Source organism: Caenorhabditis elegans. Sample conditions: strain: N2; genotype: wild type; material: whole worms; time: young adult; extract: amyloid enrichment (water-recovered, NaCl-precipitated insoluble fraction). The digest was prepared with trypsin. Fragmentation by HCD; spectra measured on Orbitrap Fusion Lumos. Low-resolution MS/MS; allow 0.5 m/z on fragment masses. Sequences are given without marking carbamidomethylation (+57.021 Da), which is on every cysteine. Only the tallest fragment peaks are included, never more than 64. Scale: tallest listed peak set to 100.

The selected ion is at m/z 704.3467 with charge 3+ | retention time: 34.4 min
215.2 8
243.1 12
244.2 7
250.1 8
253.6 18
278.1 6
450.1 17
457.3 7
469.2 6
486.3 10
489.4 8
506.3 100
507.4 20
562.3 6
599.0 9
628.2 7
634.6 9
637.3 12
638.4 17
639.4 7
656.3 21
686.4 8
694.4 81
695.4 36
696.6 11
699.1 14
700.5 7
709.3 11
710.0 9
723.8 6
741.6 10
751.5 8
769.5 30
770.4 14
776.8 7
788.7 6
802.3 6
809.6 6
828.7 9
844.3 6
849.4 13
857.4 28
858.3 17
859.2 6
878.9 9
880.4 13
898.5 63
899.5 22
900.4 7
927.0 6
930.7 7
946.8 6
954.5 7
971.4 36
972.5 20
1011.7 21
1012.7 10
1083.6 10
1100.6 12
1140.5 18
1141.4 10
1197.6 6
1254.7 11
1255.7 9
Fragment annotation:
* 506.3 = y4
* 253.6 = y4++
* 637.3 = y5 +M
* 694.4 = y6 +G
* 857.4 = y7 +Y
* 971.4 = y8 +N
* 1100.6 = y9 +E
* 656.3 = b6
* 769.5 = b7 +I
* 898.5 = b8 +E
* 1011.7 = b9 +L
* 1140.5 = b10 +E
* 1254.7 = b11 +N
* 709.3 = b12++ +Y
* 954.5 = y8-NH3
* 469.2 = b4-NH3
* 638.4 = b6-H2O
* 751.5 = b7-H2O
* 880.4 = b8-H2O
* 700.5 = b12-H2O++
* 486.3 = b4 or y8++
* 507.4 = y4 iso1
* 695.4 = y6 iso1
* 770.4 = b7 iso1
* 858.3 = y7 iso1
* 899.5 = b8 iso1
* 972.5 = y8 iso1
* 1012.7 = b9 iso1
* 1141.4 = b10 iso1
* 1255.7 = b11 iso1
Interpretation: EAERAVIELENYGMPFSR
ID confidence: 0.99
Modified residues: none
Error: +1.4 ppm
Explained intensity: 71%
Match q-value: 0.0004
Protein: Succinate dehydrogenase [ubiquinone] flavoprotein subunit, mitochondrial (sdha-1, Q09508)
Residues: 126-143
Taxon: Caenorhabditis elegans
Measured neutral mass: 2110.018 Da
Order not fixed by the main ion series: E1-V6, P15-R18